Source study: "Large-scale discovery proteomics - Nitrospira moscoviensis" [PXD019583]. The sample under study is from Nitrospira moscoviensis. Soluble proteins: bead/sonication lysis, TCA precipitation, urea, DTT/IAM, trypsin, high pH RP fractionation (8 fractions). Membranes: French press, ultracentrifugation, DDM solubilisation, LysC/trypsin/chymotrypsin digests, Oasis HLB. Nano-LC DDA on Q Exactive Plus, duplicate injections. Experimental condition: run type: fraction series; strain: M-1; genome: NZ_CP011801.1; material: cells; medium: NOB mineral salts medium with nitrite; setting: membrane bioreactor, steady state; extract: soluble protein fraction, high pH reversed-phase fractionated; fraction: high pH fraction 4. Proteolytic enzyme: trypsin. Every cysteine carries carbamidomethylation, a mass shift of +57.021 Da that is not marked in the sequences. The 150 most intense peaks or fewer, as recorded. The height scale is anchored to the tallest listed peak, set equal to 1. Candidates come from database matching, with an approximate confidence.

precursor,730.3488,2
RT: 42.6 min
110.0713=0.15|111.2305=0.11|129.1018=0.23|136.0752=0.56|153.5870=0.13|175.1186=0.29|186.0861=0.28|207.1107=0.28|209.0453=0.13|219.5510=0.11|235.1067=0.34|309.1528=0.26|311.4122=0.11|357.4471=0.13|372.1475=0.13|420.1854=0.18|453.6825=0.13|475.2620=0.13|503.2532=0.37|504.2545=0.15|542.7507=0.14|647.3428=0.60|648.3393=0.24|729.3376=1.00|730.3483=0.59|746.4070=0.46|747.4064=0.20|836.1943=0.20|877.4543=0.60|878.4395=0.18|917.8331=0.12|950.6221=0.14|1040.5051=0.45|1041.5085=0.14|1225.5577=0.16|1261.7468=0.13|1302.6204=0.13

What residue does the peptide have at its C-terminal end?
R (arginine).

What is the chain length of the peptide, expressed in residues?
Peptide length = 13 residues.

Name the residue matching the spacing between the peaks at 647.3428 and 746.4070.
Here the gap is 99.0642, a match for valine (V) with its residue mass of 99.0684.

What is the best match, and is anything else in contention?
YAGQYMVTATQAR
Conf.: near certain, 99%
Alternative assignments: none

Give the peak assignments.
m/z 647.3428: y6
m/z 877.4543: y8
m/z 730.3483: prec(2+)
m/z 136.0752: immonium Y
m/z 746.4070: y7
m/z 1040.5051: y9
m/z 235.1067: b2
m/z 175.1186: y1
m/z 186.0861: int GQ
m/z 207.1107: a2
m/z 747.4064: y7 13C
m/z 420.1854: b4
m/z 1041.5085: y9 13C
m/z 475.2620: y4

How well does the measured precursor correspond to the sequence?
By calculation the m/z is 730.3536, which means an error of -6.5 ppm.

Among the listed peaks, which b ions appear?
b2 and b4.

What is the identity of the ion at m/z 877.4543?
m/z 877.4543, ion y8, the last 8 residues (MVTATQAR), charge 1+.

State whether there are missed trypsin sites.
No, none.